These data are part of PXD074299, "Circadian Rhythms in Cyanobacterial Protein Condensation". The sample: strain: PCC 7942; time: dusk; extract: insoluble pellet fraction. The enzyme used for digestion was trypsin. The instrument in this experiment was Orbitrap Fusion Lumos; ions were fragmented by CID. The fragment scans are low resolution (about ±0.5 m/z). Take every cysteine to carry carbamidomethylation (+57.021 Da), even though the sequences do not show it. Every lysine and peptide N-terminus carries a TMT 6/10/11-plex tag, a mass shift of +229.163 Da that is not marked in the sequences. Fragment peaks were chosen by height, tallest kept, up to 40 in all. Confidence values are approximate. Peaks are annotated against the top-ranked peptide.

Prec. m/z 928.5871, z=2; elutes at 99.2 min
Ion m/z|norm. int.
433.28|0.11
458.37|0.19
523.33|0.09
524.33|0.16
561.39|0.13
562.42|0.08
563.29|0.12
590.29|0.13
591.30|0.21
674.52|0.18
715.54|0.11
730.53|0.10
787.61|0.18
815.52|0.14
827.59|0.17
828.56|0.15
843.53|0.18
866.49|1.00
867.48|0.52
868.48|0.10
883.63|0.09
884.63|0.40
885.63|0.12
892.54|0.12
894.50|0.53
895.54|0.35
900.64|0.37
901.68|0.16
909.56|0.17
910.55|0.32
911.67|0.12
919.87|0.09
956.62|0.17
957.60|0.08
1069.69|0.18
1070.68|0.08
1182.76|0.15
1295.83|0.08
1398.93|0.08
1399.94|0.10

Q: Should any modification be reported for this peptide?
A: No modifications to list.

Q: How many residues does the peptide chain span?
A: 13 residues long.

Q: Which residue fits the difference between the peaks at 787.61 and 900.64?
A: A gap of 113.03 fits leucine or isoleucine (L/I), residue mass 113.08.

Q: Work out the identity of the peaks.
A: 433.28 [y2], 458.37 [b2], 561.39 [y3], 674.52 [y4], 730.53 [b5], 787.61 [y5], 815.52 [a6], 843.53 [b6], 883.63 [y6-NH3], 900.64 [y6], 901.68 [y6 13C], 919.87 [prec-H2O++], 956.62 [b7], 957.60 [b7 13C], 1069.69 [b8], 1070.68 [b8 13C], 1182.76 [b9], 1295.83 [b10], 1398.93 [y11]

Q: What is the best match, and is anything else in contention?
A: IDASNLILLLQGK
Reliability: 99%

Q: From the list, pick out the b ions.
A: b2, b5, b6, b7, b8, b9 and b10.

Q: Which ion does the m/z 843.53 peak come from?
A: m/z 843.53 corresponds to b6, i.e. the first 6 residues (IDASNL), charge 1+.